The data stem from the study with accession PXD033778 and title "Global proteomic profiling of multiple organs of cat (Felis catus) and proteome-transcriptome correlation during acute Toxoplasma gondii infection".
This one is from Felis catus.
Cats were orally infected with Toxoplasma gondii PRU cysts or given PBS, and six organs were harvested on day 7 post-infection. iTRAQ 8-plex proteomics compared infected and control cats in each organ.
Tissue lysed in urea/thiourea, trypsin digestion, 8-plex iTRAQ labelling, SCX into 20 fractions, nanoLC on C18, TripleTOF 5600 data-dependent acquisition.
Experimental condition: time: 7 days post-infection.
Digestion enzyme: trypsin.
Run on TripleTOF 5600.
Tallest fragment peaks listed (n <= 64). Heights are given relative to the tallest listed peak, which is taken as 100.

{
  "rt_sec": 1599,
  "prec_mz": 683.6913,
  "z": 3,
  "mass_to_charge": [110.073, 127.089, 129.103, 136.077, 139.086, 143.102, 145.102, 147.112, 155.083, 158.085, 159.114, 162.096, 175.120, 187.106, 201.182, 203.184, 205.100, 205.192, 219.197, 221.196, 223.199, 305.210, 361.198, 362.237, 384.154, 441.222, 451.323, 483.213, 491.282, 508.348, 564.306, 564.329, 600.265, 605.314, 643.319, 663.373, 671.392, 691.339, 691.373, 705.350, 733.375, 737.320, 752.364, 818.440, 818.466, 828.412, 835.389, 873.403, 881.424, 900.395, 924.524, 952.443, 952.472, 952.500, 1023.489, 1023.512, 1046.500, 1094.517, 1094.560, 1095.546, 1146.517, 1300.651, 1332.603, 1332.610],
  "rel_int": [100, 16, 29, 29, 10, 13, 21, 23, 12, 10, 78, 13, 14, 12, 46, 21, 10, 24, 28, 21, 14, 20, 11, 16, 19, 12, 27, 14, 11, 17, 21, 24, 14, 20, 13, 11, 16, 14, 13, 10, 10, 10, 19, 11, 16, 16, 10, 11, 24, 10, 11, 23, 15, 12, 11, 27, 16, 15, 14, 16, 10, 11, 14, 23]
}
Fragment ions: 451.32 = y1+; 508.35 = y2+; 671.39 = y3+; 818.47 = y4+; 362.24 = b1+; 491.28 = b2+; 605.31 = b3+; 881.42 = b5+; 952.47 = b6+; 1023.51 = b7+; 1094.56 = b8+; 110.07 = Imm-H; 136.08 = Imm-Y
Proposed peptide: [iTRAQ8plex]-GENFEAAAHFYGK[iTRAQ8plex], firm, 99%
Modifications: an iTRAQ 8-plex tag on the N-terminus and an iTRAQ 8-plex tag on K13 | Explained intensity: 28% | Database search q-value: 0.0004 | Protein: Small glutamine-rich tetratricopeptide repeat-containing protein alpha (SGTA, M3WN94) | Protein positions: 125-137 | Taxon: Felis catus | Observed mass: 2048.052 Da | Order taken from the database: F4-E5